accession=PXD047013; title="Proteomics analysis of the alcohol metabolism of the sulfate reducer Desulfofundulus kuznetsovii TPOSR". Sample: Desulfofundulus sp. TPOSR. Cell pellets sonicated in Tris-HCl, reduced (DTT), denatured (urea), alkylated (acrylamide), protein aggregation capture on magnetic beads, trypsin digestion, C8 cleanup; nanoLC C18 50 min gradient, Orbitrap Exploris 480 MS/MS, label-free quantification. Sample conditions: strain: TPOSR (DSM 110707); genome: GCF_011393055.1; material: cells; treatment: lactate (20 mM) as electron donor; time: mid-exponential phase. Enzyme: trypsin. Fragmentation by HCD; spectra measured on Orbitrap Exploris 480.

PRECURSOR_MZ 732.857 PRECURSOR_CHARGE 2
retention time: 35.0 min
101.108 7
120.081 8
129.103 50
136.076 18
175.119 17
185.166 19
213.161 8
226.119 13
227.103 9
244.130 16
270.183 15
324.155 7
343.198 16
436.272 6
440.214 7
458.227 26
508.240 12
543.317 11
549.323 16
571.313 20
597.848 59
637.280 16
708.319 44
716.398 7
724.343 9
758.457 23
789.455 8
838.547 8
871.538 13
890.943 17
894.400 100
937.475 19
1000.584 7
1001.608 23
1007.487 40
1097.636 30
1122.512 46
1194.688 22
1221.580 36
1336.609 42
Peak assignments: 175.119 [y1 +R]; 508.240 [y4 +MMA]; 637.280 [y5 +E]; 708.319 [y6 +A]; 894.400 [y7 +W]; 1007.487 [y8 +I]; 1122.512 [y9 +D]; 1221.580 [y10 +V]; 1336.609 [y11 +D]; 244.130 [b2 +KD]; 343.198 [b3 +V]; 458.227 [b4 +D]; 571.313 [b5 +I]; 226.119 [b2-H2O]; 227.103 [b2-NH3]; 440.214 [b4-H2O]; 101.108 [a1]; 543.317 [a5]; 724.343 [prec-NH3(2+)]
Likeliest peptide: KDVDIWAEMMAR, probability 99%
Formula: C63H101N17O19S2
Theoretical neutral mass: 1463.6901 Da
Matched intensity: 56%
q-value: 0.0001
From protein: Phenylacetate-coenzyme A ligase (SAMN02745219_00225, A0A1M6APC6)
Residues: 108-119